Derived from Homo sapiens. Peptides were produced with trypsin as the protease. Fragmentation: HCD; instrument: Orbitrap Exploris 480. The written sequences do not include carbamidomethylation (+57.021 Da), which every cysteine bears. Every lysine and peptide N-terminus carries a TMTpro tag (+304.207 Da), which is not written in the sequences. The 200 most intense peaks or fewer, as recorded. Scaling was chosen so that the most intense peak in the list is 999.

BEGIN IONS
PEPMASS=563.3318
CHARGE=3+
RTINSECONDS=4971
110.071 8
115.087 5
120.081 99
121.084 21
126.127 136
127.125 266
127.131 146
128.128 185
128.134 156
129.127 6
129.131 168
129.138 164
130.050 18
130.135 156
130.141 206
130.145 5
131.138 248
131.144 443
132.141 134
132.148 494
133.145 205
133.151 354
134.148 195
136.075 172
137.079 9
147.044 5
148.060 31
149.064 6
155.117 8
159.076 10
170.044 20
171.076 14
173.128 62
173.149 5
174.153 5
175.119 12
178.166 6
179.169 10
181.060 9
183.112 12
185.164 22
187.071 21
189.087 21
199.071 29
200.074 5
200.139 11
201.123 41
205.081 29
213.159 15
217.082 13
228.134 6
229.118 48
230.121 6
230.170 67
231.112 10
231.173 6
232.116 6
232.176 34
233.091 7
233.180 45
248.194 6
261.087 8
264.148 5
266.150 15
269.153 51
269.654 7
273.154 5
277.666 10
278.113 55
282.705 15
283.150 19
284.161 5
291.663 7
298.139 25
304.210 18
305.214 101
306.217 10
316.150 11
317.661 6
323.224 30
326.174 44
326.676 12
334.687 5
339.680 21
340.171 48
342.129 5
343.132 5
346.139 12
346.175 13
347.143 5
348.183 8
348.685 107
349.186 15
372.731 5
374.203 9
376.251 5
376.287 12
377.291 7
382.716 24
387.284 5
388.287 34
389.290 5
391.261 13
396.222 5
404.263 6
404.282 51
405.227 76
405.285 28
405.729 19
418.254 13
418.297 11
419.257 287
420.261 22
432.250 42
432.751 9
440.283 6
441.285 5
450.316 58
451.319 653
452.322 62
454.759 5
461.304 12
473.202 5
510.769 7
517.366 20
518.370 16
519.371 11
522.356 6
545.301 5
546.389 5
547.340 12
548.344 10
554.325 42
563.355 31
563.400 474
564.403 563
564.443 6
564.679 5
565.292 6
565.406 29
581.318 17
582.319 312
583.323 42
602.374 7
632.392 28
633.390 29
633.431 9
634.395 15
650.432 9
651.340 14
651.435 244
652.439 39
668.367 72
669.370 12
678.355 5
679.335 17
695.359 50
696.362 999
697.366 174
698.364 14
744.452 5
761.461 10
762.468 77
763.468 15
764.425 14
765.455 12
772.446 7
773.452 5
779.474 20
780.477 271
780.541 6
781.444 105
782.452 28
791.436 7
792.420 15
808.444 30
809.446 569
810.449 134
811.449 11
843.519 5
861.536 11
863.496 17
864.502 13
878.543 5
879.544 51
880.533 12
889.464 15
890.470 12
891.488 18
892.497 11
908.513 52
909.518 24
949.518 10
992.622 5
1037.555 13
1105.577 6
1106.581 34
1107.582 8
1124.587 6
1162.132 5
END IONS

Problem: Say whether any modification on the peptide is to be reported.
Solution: Nope.

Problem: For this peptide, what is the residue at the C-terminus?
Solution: That is lysine (K).

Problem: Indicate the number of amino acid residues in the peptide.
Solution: It has 9 residues.

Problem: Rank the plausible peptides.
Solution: NYNLVESLK
Probability: 0.99
Alternatives: none close

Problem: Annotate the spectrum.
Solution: 696.362 -> b3; 451.319 -> y1; 809.446 -> b4; 132.148 -> tag reporter; 131.144 -> tag reporter; 133.151 -> tag reporter; 582.319 -> b2; 419.257 -> b1; 780.477 -> y4; 127.125 -> tag reporter; 131.138 -> tag reporter; 651.435 -> y3; 130.141 -> tag reporter; 133.145 -> tag reporter; 134.148 -> tag reporter; 128.128 -> tag reporter; 697.366 -> b3 isotope; 136.075 -> Imm-Y; 129.131 -> tag reporter; 129.138 -> tag reporter; 128.134 -> tag reporter; 130.135 -> tag reporter; 127.131 -> tag reporter; 126.127 -> tag reporter; 132.141 -> tag reporter; 810.449 -> b4 isotope; 305.214 -> intact tag; 762.468 -> y4-H2O; 668.367 -> a3; 173.128 -> int. SL-CO; 452.322 -> y1 isotope; 278.113 -> int. YN; 908.513 -> b5; 879.544 -> y5; 229.118 -> int. VE; 554.325 -> a2; 583.323 -> b2 isotope; 201.123 -> int. SL; 652.439 -> y3 isotope; 1106.581 -> b7-H2O; 199.071 -> int. ES-H2O; 298.139 -> int. VES-H2O; 909.518 -> b5 isotope; 185.164 -> int. LV-CO; 420.261 -> b1 isotope; 189.087 -> int. ES-CO; 891.488 -> b5-NH3; 679.335 -> b3-NH3; 213.159 -> int. LV; 763.468 -> y4-H2O isotope; 792.420 -> b4-NH3; 282.705 -> y2++; 698.364 -> b3 2nd isotope; 391.261 -> a1; 217.082 -> int. ES; 1037.555 -> b6; 183.112 -> int. SL-H2O; 669.370 -> a3 isotope; 316.150 -> int. VES; 811.449 -> b4 2nd isotope; 892.497 -> b5-NH3 isotope; 861.536 -> y5-H2O; 200.139 -> int. NL-CO; 306.217 -> intact tag isotope; 137.079 -> Imm-Y isotope; 1107.582 -> b7-H2O isotope; 791.436 -> b4-H2O; 230.121 -> int. VE isotope; 228.134 -> int. NL; 565.292 -> b2-NH3; 129.127 -> tag reporter; 1124.587 -> b7; 546.389 -> y2-H2O; 200.074 -> int. ES-H2O isotope; 130.145 -> tag reporter; 992.622 -> y6; 678.355 -> b3-H2O

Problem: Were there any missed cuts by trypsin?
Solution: Missed cleavages: none.

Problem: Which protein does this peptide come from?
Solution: Heparin cofactor 2 (SERPIND1, P05546), residues 402 to 410.